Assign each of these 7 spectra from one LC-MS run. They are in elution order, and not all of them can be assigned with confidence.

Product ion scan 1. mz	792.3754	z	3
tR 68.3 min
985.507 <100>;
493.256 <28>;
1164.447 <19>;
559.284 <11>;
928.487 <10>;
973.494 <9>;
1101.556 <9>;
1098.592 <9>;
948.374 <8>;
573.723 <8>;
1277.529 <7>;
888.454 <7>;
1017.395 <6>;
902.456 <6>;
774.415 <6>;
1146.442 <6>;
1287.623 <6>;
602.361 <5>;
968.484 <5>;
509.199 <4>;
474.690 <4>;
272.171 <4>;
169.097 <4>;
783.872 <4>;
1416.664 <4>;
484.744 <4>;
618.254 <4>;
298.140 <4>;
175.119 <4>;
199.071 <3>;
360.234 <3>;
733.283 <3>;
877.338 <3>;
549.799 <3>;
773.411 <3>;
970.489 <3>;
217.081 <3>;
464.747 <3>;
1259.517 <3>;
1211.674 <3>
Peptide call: SPSM[Oxidation]AQDSGASELLPNGDLEK[Carbamidomethyl]R (probable)
Annotated peaks:
m/z 175.119: y1
m/z 199.071: SE-H2O internal
m/z 217.081: SE internal
m/z 360.234: y2
m/z 484.744: y8-NH3++
m/z 493.256: y8++
m/z 549.799: y9++
m/z 602.361: y4
m/z 618.254: b6
m/z 733.283: b7
m/z 774.415: y6
m/z 877.338: b9
m/z 888.454: y7
m/z 948.374: b10
m/z 968.484: y8-NH3
m/z 985.507: y8
m/z 1017.395: b11-H2O
m/z 1098.592: y9
m/z 1146.442: b12-H2O
m/z 1164.447: b12
m/z 1211.674: y10
m/z 1259.517: b13-H2O
m/z 1277.529: b13

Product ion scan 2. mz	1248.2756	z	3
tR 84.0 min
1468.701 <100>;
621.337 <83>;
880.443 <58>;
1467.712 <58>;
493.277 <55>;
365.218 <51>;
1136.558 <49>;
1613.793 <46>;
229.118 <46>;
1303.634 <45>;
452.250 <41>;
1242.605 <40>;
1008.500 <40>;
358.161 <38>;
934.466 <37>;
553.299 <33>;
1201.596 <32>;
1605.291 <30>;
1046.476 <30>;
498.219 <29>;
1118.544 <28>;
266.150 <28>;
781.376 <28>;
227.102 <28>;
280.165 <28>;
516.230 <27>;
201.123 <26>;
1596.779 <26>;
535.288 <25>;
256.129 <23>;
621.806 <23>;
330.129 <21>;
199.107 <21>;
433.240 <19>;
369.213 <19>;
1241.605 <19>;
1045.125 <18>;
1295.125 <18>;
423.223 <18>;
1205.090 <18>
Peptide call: no confident match

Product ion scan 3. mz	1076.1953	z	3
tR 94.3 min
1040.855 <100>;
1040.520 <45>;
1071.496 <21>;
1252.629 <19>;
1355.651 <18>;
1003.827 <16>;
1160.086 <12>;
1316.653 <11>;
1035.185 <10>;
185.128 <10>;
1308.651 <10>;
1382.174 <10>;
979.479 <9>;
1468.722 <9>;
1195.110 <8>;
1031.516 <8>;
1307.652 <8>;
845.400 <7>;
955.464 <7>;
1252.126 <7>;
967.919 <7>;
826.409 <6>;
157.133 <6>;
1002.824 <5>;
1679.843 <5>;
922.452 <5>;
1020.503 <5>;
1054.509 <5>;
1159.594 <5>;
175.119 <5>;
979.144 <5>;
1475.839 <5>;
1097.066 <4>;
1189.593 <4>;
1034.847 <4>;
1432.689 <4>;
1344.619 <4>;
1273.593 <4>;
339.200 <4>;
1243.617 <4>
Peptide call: IAATMENAQK[Acetyl]GEIM[Oxidation]PNIPQMSAFWYAVR selected as M+1 (unlikely); IAATM[Oxidation]ENAQK[Acetyl]GEIMPNIPQMSAFWYAVR selected as M+1 (unlikely)
The doubt is over which residue is modified.
Annotated peaks for the first candidate:
m/z 157.133: a2
m/z 175.119: y1
m/z 185.128: b2
m/z 339.200: b4-H2O
m/z 1054.509: y18-H2O++
m/z 1355.651: y11
m/z 1468.722: y12
m/z 1679.843: y14

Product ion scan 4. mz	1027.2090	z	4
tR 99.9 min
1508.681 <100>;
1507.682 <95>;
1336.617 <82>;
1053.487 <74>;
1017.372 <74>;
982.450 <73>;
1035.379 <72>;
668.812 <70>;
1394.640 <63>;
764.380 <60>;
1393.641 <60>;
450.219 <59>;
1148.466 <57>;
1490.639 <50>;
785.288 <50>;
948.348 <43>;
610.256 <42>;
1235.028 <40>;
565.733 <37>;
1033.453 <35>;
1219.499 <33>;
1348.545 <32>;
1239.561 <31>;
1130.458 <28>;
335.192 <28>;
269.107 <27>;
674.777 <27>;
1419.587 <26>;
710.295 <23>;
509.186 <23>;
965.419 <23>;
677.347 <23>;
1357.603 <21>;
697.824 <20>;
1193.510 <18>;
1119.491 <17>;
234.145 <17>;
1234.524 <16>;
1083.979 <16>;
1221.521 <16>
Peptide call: HMNADTDYSIAEAAFNKGETAM[Oxidation]TINGPWAW[Dioxidation]SNIDTSK (probable)
Annotated peaks:
m/z 234.145: y2
m/z 269.107: b2
m/z 335.192: y3
m/z 450.219: y4
m/z 509.186: b9-H2O++
m/z 565.733: b10-H2O++
m/z 610.256: b11++
m/z 668.812: y11++
m/z 674.777: b12++
m/z 677.347: y6
m/z 710.295: b13++
m/z 764.380: y7
m/z 785.288: b7
m/z 948.348: b8
m/z 965.419: y8-NH3
m/z 982.450: y8
m/z 1017.372: b9-H2O
m/z 1033.453: b19++
m/z 1035.379: b9
m/z 1053.487: y9
m/z 1083.979: b20++
m/z 1119.491: b21++
m/z 1130.458: b10-H2O
m/z 1148.466: b10
m/z 1219.499: b11
m/z 1234.524: b23-H2O++
m/z 1235.028: b23-NH3++
m/z 1239.561: y10
m/z 1336.617: y11
m/z 1348.545: b12
m/z 1393.641: y12
m/z 1394.640: y12 isotope
m/z 1419.587: b13
m/z 1507.682: y13
m/z 1508.681: y13 isotope

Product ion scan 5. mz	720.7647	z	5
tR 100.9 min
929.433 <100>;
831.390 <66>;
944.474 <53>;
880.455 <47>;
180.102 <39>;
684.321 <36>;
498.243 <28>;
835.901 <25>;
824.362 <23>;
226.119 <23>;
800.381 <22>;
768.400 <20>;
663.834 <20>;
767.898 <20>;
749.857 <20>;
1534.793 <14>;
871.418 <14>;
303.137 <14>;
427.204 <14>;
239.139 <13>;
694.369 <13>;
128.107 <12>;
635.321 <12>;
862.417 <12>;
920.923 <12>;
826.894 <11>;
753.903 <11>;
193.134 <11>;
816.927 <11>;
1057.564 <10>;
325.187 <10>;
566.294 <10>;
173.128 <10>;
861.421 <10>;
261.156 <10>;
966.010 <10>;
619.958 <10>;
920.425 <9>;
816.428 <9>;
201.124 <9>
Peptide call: VTVEHPDKLE[Dehydrated]EKFPQVAATGDGPDIIFWAHDR (unlikely); VTVEHPDKLEE[Dehydrated]KFPQVAATGDGPDIIFWAHDR (unlikely); VTVEHPD[Dehydrated]KLEEKFPQVAATGDGPDIIFWAHDR (unlikely)
The doubt is over which residue is modified.
Annotated peaks for the first candidate:
m/z 173.128: a2
m/z 201.124: b2
m/z 226.119: PQ internal
m/z 325.187: PQV internal
m/z 427.204: y3
m/z 498.243: y4
m/z 566.294: b5
m/z 635.321: y10++
m/z 663.834: y11++
m/z 684.321: y5
m/z 694.369: b12++
m/z 749.857: y13++
m/z 767.898: b13++
m/z 768.400: b13++ isotope
m/z 800.381: y14++
m/z 816.428: b14++
m/z 816.927: b14++ isotope
m/z 826.894: y15-H2O++
m/z 831.390: y6
m/z 835.901: y15++
m/z 862.417: y16-H2O++
m/z 871.418: y16++
m/z 880.455: b15++
m/z 944.474: y7
m/z 1057.564: y8
m/z 1534.793: b13

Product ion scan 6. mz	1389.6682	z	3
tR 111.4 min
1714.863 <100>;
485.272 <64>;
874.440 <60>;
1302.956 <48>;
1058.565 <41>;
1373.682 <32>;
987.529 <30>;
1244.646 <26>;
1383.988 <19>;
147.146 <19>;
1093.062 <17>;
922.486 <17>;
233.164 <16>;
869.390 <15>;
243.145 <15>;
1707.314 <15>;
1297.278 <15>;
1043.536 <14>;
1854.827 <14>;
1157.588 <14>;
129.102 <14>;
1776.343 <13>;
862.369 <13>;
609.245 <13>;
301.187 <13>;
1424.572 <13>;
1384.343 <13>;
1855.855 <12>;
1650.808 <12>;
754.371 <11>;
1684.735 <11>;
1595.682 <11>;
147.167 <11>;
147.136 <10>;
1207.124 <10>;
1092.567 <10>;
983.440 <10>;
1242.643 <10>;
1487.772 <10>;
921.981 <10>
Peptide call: LFPVC[Carbamidomethyl]HDSDE[Dehydrated]SDTAKAVEVQNKPMIEWALGGFQPSGPK (unlikely); LFPVC[Carbamidomethyl]HDSD[Dehydrated]ESDTAKAVEVQNKPMIEWALGGFQPSGPK (unlikely); LFPVC[Carbamidomethyl]HDSDESD[Dehydrated]TAKAVEVQNKPMIEWALGGFQPSGPK (unlikely); LFPVC[Carbamidomethyl]HDS[Dehydrated]DESDTAKAVEVQNKPMIEWALGGFQPSGPK (unlikely)
The doubt is over which residue is modified.
Annotated peaks for the first candidate:
m/z 129.102: y1-H2O
m/z 233.164: a2
m/z 243.145: NK internal
m/z 301.187: y3
m/z 485.272: y5
m/z 609.245: PVC[Carbamidomethyl]HD internal
m/z 754.371: b6
m/z 869.390: b7
m/z 874.440: y9
m/z 921.981: y17++
m/z 922.486: y17++ isotope
m/z 983.440: b18-H2O++
m/z 987.529: y10
m/z 1058.565: y11
m/z 1092.567: y20++
m/z 1093.062: y20++ isotope
m/z 1244.646: y12
m/z 1302.956: y36+++
m/z 1373.682: y13
m/z 1383.988: parent-NH3+++
m/z 1684.735: b15
m/z 1707.314: y32++
m/z 1714.863: y16
m/z 1854.827: b17
m/z 1855.855: y34++

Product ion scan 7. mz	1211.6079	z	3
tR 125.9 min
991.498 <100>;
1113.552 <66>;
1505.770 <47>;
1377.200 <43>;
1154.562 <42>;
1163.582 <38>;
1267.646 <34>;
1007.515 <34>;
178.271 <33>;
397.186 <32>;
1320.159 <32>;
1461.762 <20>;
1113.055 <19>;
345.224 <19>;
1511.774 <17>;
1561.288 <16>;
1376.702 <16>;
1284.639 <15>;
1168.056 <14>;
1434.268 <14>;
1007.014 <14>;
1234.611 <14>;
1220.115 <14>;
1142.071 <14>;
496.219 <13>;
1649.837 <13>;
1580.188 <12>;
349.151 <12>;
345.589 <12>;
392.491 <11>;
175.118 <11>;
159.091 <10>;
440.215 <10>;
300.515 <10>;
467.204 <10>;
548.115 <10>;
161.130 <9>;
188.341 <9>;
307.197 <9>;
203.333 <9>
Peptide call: FGGYAQSGLLAEITPDK[Formyl]AFQDKLYPFTWDAVR (unlikely); FGGYAQSGLLAEITPDKAFQDK[Formyl]LYPFTWDAVR (unlikely)
The doubt is over which residue is modified.
Annotated peaks for the first candidate:
m/z 159.091: W immonium
m/z 175.118: y1
m/z 345.224: y3
m/z 349.151: GGYA internal
m/z 440.215: PDK[Formyl]A internal
m/z 496.219: b5
m/z 991.498: y8
m/z 1007.014: y16++
m/z 1113.055: y18++
m/z 1154.562: y9
m/z 1163.582: y19++
m/z 1220.115: y20++
m/z 1267.646: y10
m/z 1284.639: y21++
m/z 1320.159: y22++
m/z 1376.702: y23++
m/z 1377.200: y23++ isotope
m/z 1461.762: y25++
m/z 1505.770: b15

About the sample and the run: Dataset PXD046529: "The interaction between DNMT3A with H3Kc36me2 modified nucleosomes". Sampled organism(s): Homo sapiens. Recorded for this sample: material: recombinant DNMT3A1 (1-427) in complex with H3Kc36me2 nucleosomes; treatment: EDC/sulfo-NHS cross-linking; extract: gel bands above DNMT3A1 1-427, tryptic digest. Digestion was done with trypsin. These spectra were measured on Orbitrap Fusion Lumos.